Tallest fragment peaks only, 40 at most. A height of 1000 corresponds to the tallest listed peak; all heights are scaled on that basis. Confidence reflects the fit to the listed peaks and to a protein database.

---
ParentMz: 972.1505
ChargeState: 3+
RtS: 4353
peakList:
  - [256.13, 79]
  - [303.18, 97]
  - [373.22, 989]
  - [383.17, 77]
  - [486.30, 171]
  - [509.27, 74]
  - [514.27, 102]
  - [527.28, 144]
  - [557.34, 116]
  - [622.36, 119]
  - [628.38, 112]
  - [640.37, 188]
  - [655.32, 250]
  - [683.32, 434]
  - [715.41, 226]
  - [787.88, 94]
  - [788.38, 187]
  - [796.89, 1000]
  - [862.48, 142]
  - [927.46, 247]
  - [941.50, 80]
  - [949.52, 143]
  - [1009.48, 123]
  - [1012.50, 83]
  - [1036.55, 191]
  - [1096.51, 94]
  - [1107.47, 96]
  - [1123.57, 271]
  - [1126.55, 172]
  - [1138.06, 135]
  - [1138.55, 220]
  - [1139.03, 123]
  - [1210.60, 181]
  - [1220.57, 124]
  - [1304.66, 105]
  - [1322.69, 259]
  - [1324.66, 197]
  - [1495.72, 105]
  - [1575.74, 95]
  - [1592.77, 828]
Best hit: LISPASAPGSMGGPVPGNNSSSSFSAAIPTR
Probability correct: 0.99
Runners-up: none
Modifications: none
Molecular formula: C124H200N36O43S
Theoretical neutral mass: 2913.4291 Da
Precursor error: +0.2 ppm
Backbone bonds with an ion: 16 of 30
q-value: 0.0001
Protein: TBC1 domain family member 5 (Tbc1d5, Q80XQ2)
Protein's organism: Mus musculus
Precursor neutral mass: 2913.430 Da
Residues the ladder does not order: L1-A7, P8-M11, P14-V15, G17-N18, P29-R31
Explained peaks: 256.13 -> internal SPA; 373.22 -> y_3; 383.17 -> internal PGNN; 486.30 -> y_4; 557.34 -> y_5; 622.36 -> b_7-H2O; 628.38 -> y_6; 640.37 -> b_7; 715.41 -> y_7; 787.88 -> y_16-H2O++; 788.38 -> y_16-NH3++; 796.89 -> y_16++; 862.48 -> y_8; 949.52 -> y_9; 1012.50 -> b_11; 1036.55 -> y_10; 1123.57 -> y_11; 1126.55 -> b_13; 1138.06 -> y_24++; 1138.55 -> y_24++ iso1; 1210.60 -> y_12; 1304.66 -> b_15-H2O; 1322.69 -> b_15; 1324.66 -> y_13; 1495.72 -> y_15; 1575.74 -> y_16-NH3; 1592.77 -> y_16

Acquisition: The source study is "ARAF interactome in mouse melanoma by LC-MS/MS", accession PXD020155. Sample from Mus musculus. Experimental condition: strain: NRAS-mutated mouse melanoma cells; material: cultured melanoma cells; medium: HAM F-12 with 10% fetal bovine serum; extract: anti-ARAF immunoprecipitation, on-bead tryptic digest. The digest was prepared with trypsin. Peptides were fragmented with HCD and the spectra were recorded on Q Exactive HF-X.